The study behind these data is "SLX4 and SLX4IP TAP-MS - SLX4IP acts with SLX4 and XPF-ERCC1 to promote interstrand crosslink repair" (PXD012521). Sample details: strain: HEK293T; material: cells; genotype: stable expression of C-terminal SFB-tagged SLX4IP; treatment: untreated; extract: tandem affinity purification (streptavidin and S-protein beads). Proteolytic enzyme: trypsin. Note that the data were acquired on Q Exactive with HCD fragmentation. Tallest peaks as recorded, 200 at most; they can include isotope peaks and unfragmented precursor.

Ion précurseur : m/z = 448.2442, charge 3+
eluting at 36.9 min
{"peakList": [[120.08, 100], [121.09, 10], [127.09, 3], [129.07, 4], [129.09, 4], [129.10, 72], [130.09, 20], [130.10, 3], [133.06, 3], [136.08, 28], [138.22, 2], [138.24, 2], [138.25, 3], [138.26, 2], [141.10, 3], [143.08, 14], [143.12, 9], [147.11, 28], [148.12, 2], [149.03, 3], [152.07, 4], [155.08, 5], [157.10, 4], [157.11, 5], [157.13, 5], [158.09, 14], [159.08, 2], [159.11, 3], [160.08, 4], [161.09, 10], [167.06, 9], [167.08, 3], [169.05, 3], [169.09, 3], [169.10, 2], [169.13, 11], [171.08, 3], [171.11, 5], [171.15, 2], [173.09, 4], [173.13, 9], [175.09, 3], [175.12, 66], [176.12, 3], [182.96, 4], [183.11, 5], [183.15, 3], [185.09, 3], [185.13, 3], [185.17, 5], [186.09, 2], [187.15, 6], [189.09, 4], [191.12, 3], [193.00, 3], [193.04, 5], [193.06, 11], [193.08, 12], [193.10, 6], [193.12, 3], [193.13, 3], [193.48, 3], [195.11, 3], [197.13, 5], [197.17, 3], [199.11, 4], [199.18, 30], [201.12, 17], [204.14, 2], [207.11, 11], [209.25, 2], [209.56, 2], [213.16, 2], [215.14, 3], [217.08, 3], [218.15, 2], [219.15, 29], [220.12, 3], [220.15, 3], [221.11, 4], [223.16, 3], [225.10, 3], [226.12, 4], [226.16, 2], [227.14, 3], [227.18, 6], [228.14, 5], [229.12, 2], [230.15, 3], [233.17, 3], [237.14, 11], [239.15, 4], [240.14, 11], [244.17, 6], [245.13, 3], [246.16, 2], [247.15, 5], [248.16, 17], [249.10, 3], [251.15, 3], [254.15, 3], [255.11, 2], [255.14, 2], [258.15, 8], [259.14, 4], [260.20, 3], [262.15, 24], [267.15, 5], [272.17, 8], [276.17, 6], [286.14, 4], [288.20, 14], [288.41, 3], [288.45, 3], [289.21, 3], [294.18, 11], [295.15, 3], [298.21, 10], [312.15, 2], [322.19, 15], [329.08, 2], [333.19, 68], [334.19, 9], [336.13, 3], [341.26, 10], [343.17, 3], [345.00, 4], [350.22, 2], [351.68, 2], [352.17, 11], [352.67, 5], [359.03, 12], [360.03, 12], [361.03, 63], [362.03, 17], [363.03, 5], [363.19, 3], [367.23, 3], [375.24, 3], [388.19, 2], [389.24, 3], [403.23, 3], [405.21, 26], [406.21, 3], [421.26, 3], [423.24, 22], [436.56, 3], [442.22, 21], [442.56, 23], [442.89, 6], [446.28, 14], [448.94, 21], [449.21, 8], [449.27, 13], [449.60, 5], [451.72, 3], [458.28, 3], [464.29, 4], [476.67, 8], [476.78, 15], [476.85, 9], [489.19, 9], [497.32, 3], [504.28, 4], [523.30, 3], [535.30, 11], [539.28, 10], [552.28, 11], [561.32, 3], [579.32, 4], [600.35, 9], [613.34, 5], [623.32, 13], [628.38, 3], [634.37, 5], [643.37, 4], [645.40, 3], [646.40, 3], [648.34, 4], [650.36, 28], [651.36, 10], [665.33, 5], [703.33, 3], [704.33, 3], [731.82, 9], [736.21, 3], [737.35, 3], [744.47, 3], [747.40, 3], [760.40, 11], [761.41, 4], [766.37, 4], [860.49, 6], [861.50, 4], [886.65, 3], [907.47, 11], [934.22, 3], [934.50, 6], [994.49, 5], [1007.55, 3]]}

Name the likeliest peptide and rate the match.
{"TSFFLVREDTK": "98%"}

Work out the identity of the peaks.
120.08 → immonium F
121.09 → immonium F isotope
129.10 → y1-H2O
130.09 → y1-NH3
147.11 → y1
148.12 → y1 isotope
161.09 → a2
171.08 → b2-H2O
173.09 → y3-H2O++
189.09 → b2
230.15 → y2-H2O
248.16 → y2
363.19 → y3
442.56 → p-NH3+++
442.89 → p-NH3+++ isotope
504.28 → y8++
539.28 → b9-H2O++
648.34 → y5
747.40 → y6
860.49 → y7
1007.55 → y8

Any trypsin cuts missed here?
Total missed: 1 (after R7).

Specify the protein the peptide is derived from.
ATP-dependent RNA helicase DDX54 (DDX54, Q8TDD1), residues 313 to 323.

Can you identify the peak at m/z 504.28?
m/z 504.28 = y8++; the last 8 residues (FLVREDTK), charge 2+.